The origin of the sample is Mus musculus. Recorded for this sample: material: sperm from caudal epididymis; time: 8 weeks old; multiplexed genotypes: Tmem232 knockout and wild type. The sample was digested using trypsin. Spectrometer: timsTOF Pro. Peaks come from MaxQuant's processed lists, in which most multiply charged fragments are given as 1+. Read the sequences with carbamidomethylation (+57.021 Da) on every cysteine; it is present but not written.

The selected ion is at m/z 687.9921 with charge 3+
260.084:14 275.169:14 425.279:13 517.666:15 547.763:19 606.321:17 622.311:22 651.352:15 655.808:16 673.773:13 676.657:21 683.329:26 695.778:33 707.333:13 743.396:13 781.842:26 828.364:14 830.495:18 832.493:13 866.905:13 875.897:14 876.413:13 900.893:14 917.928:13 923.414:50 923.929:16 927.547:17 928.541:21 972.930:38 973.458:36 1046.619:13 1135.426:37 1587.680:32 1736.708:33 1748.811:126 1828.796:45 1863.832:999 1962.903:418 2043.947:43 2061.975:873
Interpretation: VVDGSFFSEEPLELLSQK plus a calcium ion in place of two protons (+37.947 Da), site not determined
Probability: 0.90
Organism: Mus musculus
Precursor neutral mass: 2060.954 Da
Identified fragments: 275.169 = y2; 830.495 = y7; 927.547 = y8; 547.763 = y9++; 655.808 = y11++; 1748.811 = y15; 1863.832 = y16; 1962.903 = y17; 1135.426 = b10; 1587.680 = b14; 923.414 = y16-H2O++; 972.930 = y17-H2O++; 973.458 = y17-NH3++